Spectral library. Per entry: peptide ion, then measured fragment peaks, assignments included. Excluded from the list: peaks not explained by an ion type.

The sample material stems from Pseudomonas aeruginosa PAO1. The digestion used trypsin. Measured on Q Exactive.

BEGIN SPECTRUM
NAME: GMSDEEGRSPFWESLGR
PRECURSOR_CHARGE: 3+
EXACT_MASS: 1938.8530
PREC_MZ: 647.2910
158.092  4 = y(1)-NH3+
159.091  14 = imm W
161.074  37 = a(2)+
175.119  15 = y(1)+
189.069  19 = b(2)+
203.065  3 = int(SD)
276.102  6 = b(3)+
345.224  4 = y(3)+
432.256  26 = y(4)+
561.296  25 = y(5)+
701.847  4 = y(12)-H2O++
710.848  28 = y(12)++
747.379  19 = y(6)+
775.371  23 = y(13)++
775.874  25 = y(13)++ isotope
832.887  20 = y(14)++
867.398  11 = y(15)-H2O++
876.401  100 = y(15)++
991.497  6 = y(8)+
END SPECTRUM
Certainty: near certain

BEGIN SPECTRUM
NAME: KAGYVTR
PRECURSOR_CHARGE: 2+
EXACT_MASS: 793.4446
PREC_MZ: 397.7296
72.082  2 = imm V
84.081  100 = imm K-NH3
101.108  7 = a(1)+
112.087  2 = imm R-NH3
136.076  3 = imm Y
158.093  1 = y(1)-NH3+
175.119  6 = y(1)+
182.129  1 = b(2)-H2O+
183.114  7 = b(2)-NH3+
200.140  18 = b(2)+
259.141  4 = y(2)-NH3+
276.166  2 = y(2)+
358.209  1 = y(3)-NH3+
375.239  4 = y(3)+
389.218  17 = precursor-NH3++
538.303  1 = y(4)+
595.321  22 = y(5)+
666.359  20 = y(6)+
END SPECTRUM
Certainty: near certain

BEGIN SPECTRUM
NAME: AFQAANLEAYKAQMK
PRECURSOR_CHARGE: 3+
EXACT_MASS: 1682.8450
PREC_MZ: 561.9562
120.081  62 = imm F
129.102  27 = y(1)-H2O+
136.076  100 = imm Y
191.118  52 = a(2)+
219.112  13 = b(2)+
477.252  6 = y(4)+
605.340  6 = y(5)+
633.830  12 = y(11)++
669.346  18 = y(12)++
724.368  7 = y(13)-H2O++
724.868  13 = y(13)-NH3++
768.407  11 = y(6)+
839.442  12 = y(7)+
968.488  19 = y(8)+
END SPECTRUM
Certainty: near certain

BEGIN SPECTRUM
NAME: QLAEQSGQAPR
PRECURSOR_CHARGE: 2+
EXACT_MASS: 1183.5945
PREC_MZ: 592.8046
84.045  8 = imm E-H2O
86.097  3 = imm L/I
101.071  12 = a(1)+
102.055  10 = imm E
173.092  4 = int(AE-CO)
175.119  4 = y(1)+
201.087  25 = int(AE)
214.155  51 = a(2)+
224.139  15 = b(2)-H2O+
225.123  7 = b(2)-NH3+
242.150  26 = b(2)+
255.145  8 = y(2)-NH3+
258.108  5 = int(EQ)
272.172  24 = y(2)+
295.177  7 = b(3)-H2O+
296.160  15 = b(3)-NH3+
311.134  1 = int(AEQ-H2O)
313.187  13 = b(3)+
329.145  5 = int(AEQ)
343.208  17 = y(3)+
363.187  3 = y(7)-H2O++
424.220  7 = b(4)-H2O+
425.204  8 = b(4)-NH3+
442.231  6 = b(4)+
471.267  4 = y(4)+
511.259  1 = y(5)-NH3+
528.289  26 = y(5)+
552.278  3 = b(5)-H2O+
553.265  3 = b(5)-NH3+
583.799  100 = precursor-H2O++
598.294  2 = y(6)-NH3+
615.321  66 = y(6)+
640.291  3 = b(6)-NH3+
725.366  4 = y(7)-H2O+
726.353  12 = y(7)-NH3+
743.379  47 = y(7)+
854.410  7 = y(8)-H2O+
855.398  3 = y(8)-NH3+
872.422  36 = y(8)+
895.424  3 = b(9)-H2O+
896.413  2 = b(9)-NH3+
926.435  3 = y(9)-NH3+
943.459  89 = y(9)+
1056.548  5 = y(10)+
END SPECTRUM
Certainty: near certain

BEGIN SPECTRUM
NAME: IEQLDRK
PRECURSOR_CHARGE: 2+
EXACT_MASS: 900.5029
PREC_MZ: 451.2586
84.045  6 = imm E-H2O
84.081  13 = imm K-NH3
86.097  100 = imm L/I
101.072  14 = imm Q
102.055  4 = imm E
112.087  2 = imm R-NH3
129.102  17 = y(1)-H2O+
130.087  4 = y(1)-NH3+
147.113  7 = y(1)+
215.139  43 = a(2)+
240.099  2 = int(EQ-H2O)
243.134  26 = b(2)+
258.109  1 = int(EQ)
303.214  15 = y(2)+
321.190  9 = y(5)-H2O++
321.683  12 = y(5)-NH3++
330.196  10 = y(5)++
371.193  4 = b(3)+
385.712  29 = y(6)-H2O++
394.717  15 = y(6)++
418.241  9 = y(3)+
442.253  2 = precursor-H2O++
442.748  4 = precursor-NH3++
513.280  2 = int(QLDR)
641.370  1 = y(5)-H2O+
642.361  2 = y(5)-NH3+
659.383  32 = y(5)+
771.407  1 = y(6)-NH3+
788.425  13 = y(6)+
END SPECTRUM
Certainty: near certain